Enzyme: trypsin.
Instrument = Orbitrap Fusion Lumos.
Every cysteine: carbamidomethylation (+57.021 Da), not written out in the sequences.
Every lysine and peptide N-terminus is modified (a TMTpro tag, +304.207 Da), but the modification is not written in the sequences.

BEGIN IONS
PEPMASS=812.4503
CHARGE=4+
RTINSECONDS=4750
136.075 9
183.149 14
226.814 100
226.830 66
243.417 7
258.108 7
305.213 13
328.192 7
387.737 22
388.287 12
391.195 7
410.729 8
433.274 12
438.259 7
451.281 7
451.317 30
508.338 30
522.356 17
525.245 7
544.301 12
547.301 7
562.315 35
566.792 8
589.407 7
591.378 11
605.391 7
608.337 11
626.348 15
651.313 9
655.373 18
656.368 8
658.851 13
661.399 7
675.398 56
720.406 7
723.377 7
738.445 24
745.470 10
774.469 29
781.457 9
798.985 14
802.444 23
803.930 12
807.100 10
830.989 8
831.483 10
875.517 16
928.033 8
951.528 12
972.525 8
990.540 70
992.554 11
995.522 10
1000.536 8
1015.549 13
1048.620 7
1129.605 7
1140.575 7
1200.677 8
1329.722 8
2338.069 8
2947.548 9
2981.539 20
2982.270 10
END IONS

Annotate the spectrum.
305.213 intact tag, 328.192 y3++, 433.274 b1, 451.317 y1, 508.338 y2, 544.301 b2-H2O, 562.315 b2, 591.378 y3-CH4SO, 655.373 y3, 661.399 internal-NKN, 675.398 b3, 738.445 y4-CH4SO, 774.469 b4, 781.457 y8++, 798.985 y9-CH4SO++, 802.444 y4, 830.989 y9++, 831.483 y9++ 13C, 875.517 b5, 972.525 b6-H2O, 990.540 b6, 1015.549 y6, 1200.677 b8, 1329.722 b9

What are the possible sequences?
QEIVTDPLEQEVNKNVFM(ox)GK, probability 0.99